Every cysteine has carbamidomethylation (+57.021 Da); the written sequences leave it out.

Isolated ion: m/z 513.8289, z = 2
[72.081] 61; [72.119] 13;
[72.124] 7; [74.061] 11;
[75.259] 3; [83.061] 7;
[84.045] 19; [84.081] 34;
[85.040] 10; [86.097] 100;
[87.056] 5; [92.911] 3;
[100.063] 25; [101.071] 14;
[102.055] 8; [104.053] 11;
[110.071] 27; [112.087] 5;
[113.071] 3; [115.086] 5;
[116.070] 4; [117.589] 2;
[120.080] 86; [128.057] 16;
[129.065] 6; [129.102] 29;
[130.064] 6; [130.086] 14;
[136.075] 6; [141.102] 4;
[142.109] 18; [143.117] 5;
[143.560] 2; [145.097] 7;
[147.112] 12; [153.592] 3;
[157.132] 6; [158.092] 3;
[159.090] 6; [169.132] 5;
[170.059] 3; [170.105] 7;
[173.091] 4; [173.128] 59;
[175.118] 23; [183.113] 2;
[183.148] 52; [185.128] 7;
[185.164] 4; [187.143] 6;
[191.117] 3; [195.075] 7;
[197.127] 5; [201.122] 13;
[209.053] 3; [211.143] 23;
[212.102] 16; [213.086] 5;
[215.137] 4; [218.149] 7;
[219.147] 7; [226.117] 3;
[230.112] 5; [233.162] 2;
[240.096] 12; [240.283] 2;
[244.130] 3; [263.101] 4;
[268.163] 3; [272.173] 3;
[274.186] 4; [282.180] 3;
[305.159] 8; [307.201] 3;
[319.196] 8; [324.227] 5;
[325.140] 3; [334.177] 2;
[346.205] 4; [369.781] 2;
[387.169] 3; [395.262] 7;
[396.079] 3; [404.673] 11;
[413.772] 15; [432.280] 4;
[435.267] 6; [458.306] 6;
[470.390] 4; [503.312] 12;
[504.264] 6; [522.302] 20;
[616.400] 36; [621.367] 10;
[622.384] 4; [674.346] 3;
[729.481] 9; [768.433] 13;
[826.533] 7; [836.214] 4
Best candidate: SLPILALTAK
Probability: 0.99
Mods: none
Chemical formula: C48H87N11O13
Calculated mass: 1025.6485 Da
Intensity explained: 34%
Bonds covered: 8 of 9
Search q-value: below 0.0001
Protein's organism: Nitrospira moscoviensis
Order taken from the database: S1-L2
Annotated peaks: 74.061 imm T; 84.081 imm K-NH3; 86.097 imm L/I; 129.102 y1-H2O+; 130.086 y1-NH3+; 147.112 y1+; 173.128 a2+; 183.113 b2-H2O+; 201.122 b2+; 218.149 y2+; 319.196 y3+; 324.227 internal LPI; 395.262 internal PILA; 413.772 y8++; 432.280 y4+; 503.312 y5+; 616.400 y6+; 729.481 y7+; 826.533 y8+
Likely interfering peptide: QEFVSLFR, charge 2, m/z 513.27; its peaks: 175.118 y1+; 435.267 y3+; 522.302 y4+; 621.367 y5+; 768.433 y6+

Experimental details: Origin (species): Nitrospira moscoviensis. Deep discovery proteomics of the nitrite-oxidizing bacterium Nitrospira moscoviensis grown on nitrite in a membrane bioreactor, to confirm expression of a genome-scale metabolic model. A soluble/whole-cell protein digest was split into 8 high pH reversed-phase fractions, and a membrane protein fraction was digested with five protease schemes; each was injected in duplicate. Recorded for this sample: run type: fraction series; strain: M-1; genome: NZ_CP011801.1; material: cells; medium: NOB mineral salts medium with nitrite; setting: membrane bioreactor, steady state; extract: soluble protein fraction, high pH reversed-phase fractionated; fraction: high pH fraction 6. The enzyme used for digestion was trypsin. What were the spectra measured on? Q Exactive.